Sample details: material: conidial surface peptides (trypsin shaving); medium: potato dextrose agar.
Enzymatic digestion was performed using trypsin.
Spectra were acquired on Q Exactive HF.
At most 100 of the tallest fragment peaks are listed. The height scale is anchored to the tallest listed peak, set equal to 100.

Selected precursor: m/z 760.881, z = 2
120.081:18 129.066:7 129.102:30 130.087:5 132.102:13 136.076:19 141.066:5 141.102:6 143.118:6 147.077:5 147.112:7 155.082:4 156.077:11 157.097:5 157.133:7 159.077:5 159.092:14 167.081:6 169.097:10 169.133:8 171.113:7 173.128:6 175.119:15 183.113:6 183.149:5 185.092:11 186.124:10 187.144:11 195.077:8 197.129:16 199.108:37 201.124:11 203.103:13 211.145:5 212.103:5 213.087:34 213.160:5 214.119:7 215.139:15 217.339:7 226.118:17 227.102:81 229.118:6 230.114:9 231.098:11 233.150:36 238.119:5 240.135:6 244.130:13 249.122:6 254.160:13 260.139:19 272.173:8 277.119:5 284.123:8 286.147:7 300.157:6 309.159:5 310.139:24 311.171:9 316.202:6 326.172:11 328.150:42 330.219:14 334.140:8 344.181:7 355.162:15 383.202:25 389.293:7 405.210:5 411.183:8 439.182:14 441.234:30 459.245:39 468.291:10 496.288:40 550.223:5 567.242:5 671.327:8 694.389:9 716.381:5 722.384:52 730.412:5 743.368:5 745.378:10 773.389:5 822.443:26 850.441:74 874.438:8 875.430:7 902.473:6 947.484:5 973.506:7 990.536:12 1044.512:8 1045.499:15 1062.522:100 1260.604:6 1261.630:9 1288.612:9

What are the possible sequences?
RPELPEQPDPETL [near certain, 99%]

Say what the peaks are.
1062.522: b9+; 850.441: b7+; 722.384: b6+; 328.150: int. PET; 496.288: b4+; 459.245: y4+; 233.150: y2+; 441.234: y4-H2O+; 822.443: a7+; 383.202: b3+; 310.139: int. PDP; 215.139: y2-H2O+; 1045.499: b9-NH3+; 355.162: int. PEQ; 439.182: int. PDPE; 132.102: y1+; 254.160: b2+; 468.291: a4+; 1288.612: b11+; 694.389: a6+; 1044.512: b9-H2O+; 671.327: y6+; 344.181: y3-H2O+; 567.242: int. PEQPD